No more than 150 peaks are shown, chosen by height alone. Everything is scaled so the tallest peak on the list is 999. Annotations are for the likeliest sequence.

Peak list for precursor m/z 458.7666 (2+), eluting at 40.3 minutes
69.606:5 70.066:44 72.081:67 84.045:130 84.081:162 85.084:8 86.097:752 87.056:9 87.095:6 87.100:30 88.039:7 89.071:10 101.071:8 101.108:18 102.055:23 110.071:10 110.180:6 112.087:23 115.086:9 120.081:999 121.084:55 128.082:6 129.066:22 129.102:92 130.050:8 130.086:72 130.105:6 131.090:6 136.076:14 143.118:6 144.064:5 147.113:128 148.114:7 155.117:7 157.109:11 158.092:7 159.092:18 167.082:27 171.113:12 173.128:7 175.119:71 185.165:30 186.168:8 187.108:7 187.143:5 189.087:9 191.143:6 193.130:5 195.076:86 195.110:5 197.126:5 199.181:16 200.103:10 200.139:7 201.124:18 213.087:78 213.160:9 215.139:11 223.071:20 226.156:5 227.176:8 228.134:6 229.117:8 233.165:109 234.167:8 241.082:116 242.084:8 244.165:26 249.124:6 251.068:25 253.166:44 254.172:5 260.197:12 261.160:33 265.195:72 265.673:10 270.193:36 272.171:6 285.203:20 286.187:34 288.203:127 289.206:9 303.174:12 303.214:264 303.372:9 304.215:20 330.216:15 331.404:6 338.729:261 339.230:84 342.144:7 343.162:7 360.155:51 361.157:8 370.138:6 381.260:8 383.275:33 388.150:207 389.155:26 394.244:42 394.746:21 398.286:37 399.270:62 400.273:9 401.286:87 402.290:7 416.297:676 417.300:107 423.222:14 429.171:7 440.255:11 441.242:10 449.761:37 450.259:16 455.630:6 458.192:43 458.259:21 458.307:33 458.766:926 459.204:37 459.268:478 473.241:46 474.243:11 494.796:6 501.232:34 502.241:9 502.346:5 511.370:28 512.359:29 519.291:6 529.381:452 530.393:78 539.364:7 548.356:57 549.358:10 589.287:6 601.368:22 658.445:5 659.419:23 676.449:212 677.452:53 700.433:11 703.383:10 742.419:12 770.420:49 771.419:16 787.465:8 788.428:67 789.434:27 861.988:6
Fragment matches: 147.113 (y1 +K) | 303.214 (y2 +R) | 416.297 (y3 +L) | 529.381 (y4 +L) | 265.195 (y4^2+) | 676.449 (y5 +F) | 338.729 (y5^2+) | 241.082 (b2 +(-17.03)-QE) | 388.150 (b3 +F) | 501.232 (b4 +L) | 770.420 (b6 +LR) | 129.102 (y1-H2O) | 130.086 (y1-NH3) | 285.203 (y2-H2O) | 286.187 (y2-NH3) | 398.286 (y3-H2O) | 399.270 (y3-NH3) | 511.370 (y4-H2O) | 512.359 (y4-NH3) | 659.419 (y5-NH3) | 330.216 (y5-NH3^2+) | 394.244 (y6-H2O^2+) | 223.071 (b2-H2O) | 370.138 (b3-H2O) | 84.045 (a1) | 213.087 (a2) | 360.155 (a3) | 473.241 (a4) | 742.419 (a6) | 449.761 (parent-H2O^2+) | 458.766 (parent^2+) | 199.181 (internal LL-CO) | 227.176 (internal LL) | 233.165 (internal FL-CO) | 261.160 (internal FL) | 270.193 (internal LR) | 383.275 (internal LLR) | 84.081 (K-NH3 immonium) | 86.097 (L/I immonium) | 101.071 (Q immonium) | 101.108 (K immonium) | 102.055 (E immonium) | 112.087 (R-NH3 immonium) | 120.081 (F immonium) | 85.084 (K-NH3 immonium isotope) | 87.100 (L/I immonium isotope) | 121.084 (F immonium isotope) | 130.105 (y1-H2O isotope) | 131.090 (y1-NH3 isotope) | 148.114 (y1 isotope) | 234.167 (internal FL-CO isotope) | 242.084 (b2 isotope) | 304.215 (y2 isotope) | 339.230 (y5^2+ isotope) | 361.157 (a3 isotope) | 389.155 (b3 isotope) | 394.746 (y6-H2O^2+ isotope) | 400.273 (y3-NH3 isotope) | 417.300 (y3 isotope) | 450.259 (parent-H2O^2+ isotope) | 459.268 (parent^2+ isotope) | 474.243 (a4 isotope) | 677.452 (y5 isotope) | 771.419 (b6 isotope)
What it could be:
- (-17.03)-QEFLLRK	0.99
Precursor error: +0.9 ppm | Matched intensity: 83% | Precursor neutral mass: 915.519 Da | Order not shown by the fragments: Q1-E2

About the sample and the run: Enzyme: trypsin. MS/MS on Orbitrap Fusion, fragmentation by HCD.